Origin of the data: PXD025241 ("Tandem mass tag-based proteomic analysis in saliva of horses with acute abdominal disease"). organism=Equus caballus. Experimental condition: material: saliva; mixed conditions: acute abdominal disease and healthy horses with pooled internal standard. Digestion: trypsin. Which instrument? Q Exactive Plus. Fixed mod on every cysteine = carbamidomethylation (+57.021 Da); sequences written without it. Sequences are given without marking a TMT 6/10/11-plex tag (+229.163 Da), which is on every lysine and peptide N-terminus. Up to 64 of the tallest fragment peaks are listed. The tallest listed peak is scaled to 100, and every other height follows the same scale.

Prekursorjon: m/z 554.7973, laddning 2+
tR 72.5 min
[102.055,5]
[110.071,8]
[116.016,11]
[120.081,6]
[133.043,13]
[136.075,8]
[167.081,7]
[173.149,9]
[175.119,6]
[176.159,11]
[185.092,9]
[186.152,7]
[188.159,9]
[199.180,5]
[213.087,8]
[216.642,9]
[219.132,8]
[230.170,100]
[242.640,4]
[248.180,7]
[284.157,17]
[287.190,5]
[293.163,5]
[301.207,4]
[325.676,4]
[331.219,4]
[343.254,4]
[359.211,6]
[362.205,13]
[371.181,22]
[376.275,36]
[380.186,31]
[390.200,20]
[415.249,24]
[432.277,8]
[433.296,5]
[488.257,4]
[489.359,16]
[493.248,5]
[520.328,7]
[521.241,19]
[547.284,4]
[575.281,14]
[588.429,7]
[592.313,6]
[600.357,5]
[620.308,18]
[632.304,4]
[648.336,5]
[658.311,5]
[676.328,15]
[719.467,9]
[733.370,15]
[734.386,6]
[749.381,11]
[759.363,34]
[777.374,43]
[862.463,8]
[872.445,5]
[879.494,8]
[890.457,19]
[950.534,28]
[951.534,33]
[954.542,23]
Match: GQCTTLIS (confidence 99%)
Elemental formula: C43[13C]4H82N11[15N]O16S | Precursor mass error: +0.3 ppm | Explained intensity: 38% | Protein match: Polymeric immunoglobulin receptor (PIGR, A0A9L0T780) | Residues: 162-169 | Termini: one end was not made by the enzyme | Order not fixed by the main ion series: I7-S8
Annotated peaks: 219.132 y2, 287.190 b1, 415.249 b2, 575.281 b3, 676.328 b4, 777.374 b5, 890.457 b6, 658.311 b4-H2O, 759.363 b5-H2O, 872.445 b6-H2O, 547.284 a3, 648.336 a4, 749.381 a5, 862.463 a6, 133.043 imm C(cam), 230.170 whole tag